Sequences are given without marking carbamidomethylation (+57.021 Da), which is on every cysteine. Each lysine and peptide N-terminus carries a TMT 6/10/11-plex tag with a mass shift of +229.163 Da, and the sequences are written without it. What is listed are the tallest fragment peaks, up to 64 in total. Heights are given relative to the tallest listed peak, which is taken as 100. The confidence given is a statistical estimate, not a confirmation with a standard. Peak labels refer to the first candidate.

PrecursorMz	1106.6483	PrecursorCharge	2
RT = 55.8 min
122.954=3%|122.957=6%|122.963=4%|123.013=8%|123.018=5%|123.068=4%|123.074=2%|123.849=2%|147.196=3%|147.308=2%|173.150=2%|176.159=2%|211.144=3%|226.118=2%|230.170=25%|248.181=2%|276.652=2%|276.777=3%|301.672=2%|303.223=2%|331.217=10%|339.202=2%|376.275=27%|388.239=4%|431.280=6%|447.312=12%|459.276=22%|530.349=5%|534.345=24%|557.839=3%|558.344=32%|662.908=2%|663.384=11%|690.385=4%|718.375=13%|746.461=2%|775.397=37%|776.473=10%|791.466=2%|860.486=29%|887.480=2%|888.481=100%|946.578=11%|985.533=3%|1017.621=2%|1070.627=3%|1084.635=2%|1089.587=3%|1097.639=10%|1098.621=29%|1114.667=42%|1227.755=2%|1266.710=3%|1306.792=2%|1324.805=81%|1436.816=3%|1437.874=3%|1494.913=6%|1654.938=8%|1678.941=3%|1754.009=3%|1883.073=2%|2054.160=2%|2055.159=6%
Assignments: 888.481: b7, 1324.805: y11, 1114.667: y9, 775.397: b6, 558.344: b4, 1098.621: b9, 860.486: a7, 376.275: y1, 230.170: intact tag, 534.345: y3, 459.276: b3, 718.375: b5, 447.312: y2, 946.578: y7, 663.384: y4, 331.217: b1, 1097.639: precursor-H2O++, 776.473: y5, 1654.938: y14, 1494.913: y13, 431.280: a3, 530.349: a4, 388.239: b2, 690.385: a5, 1070.627: a9, 557.839: y9++, 1678.941: b15, 1754.009: y15, 985.533: b8, 211.144: int. IP, 1266.710: b11, 1436.816: b13, 226.118: int. PAG, 1017.621: y8, 1306.792: y11-H2O, 662.908: y11++, 1227.755: y10, 303.223: a1, 339.202: int. LPAG
Peptide: TGAVCGIPLPAGLLESAK, 99%
PTMs: only the fixed ones
Chemical formula: C93[13C]8H172N22[15N]2O28S
Share of listed intensity explained: 89%
Bonds covered: 16 of 17
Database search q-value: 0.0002
Protein match: Phosphoribosylaminoimidazole-succinocarboxamide synthase (purC, A0ABX6NNK1)
Organism: Oceanidesulfovibrio marinus
Precursor neutral mass: 2211.282 Da
Residues whose order the peaks leave open: G12-L13

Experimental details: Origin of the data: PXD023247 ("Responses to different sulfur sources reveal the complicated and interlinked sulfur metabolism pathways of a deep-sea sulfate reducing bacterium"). The sample was taken from Oceanidesulfovibrio marinus. Sample details: run type: fraction series; strain: CS1; material: cells. Digestion was done with trypsin. Instrument used: Q Exactive Plus. Fragmentation used: HCD.